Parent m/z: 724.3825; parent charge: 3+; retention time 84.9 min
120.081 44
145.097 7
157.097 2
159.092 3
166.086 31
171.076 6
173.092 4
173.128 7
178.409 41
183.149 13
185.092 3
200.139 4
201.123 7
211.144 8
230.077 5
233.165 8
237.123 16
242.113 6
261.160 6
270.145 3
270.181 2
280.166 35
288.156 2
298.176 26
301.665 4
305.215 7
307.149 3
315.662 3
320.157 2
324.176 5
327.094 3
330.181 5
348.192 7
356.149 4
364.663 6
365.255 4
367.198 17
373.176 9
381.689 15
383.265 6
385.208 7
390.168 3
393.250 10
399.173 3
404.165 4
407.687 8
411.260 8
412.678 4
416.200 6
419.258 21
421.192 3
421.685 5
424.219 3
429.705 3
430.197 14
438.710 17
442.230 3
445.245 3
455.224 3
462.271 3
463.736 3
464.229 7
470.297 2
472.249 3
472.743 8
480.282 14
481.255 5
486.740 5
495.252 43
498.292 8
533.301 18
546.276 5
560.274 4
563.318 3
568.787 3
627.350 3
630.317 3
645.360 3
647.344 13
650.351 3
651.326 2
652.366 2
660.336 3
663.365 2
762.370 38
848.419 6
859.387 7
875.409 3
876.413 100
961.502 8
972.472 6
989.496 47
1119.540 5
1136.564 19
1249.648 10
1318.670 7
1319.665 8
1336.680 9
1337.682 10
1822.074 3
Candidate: [TMTpro]-NNNDNIFLSPLSISTAF (near certain, 99%)
Error: +1.2 ppm; Explained intensity: 63%; Bonds covered: 11 of 16; Source protein: Antithrombin-III (SERPINC1, P41361); Residues: 104-120; Taxon: Bos taurus; Observed mass: 2170.126 Da
Marked peaks: 166.086: y1; 237.123: y2; 419.258: b1; 533.301: b2; 647.344: b3; 762.370: b4; 876.413: b5; 989.496: b6; 1136.564: b7; 1249.648: b8; 1336.680: b9; 320.157: y3-H2O; 630.317: b3-NH3; 859.387: b5-NH3; 972.472: b6-NH3; 1119.540: b7-NH3; 1318.670: b9-H2O; 1319.665: b9-NH3; 848.419: a5; 961.502: a6; 145.097: internal-TA-CO; 157.097: internal-SP-CO; 173.092: internal-TA; 173.128: internal-LS-CO; 183.149: internal-PL-CO; 185.092: internal-SP; 201.123: internal-LS; 211.144: internal-PL; 230.077: internal-ND; 233.165: internal-IF-CO; 261.160: internal-IF; 270.145: internal-SIS-H2O; 280.166: internal-LSP-H2O; 288.156: internal-SIS; 298.176: internal-LSP; 330.181: internal-FLS-H2O; 348.192: internal-FLS; 385.208: internal-SPLS; 411.260: internal-LSPL; 445.245: internal-FLSP; 498.292: internal-PLSIS; 120.081: imm F; 305.215: intact tag; 1337.682: b9 13C

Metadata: The sample derives from Homo sapiens. Sample details: strain: HCT116; material: cell lysate; extract: soluble fraction after 48-58 °C heat gradient; multiplexed treatments: water control, O-acetyl-ADP-ribose, ADP-ribose, nicotinamide, NAD, AMP (1 mM each). Proteolysis was carried out with trypsin. Run on Orbitrap Fusion Lumos, fragmented with HCD.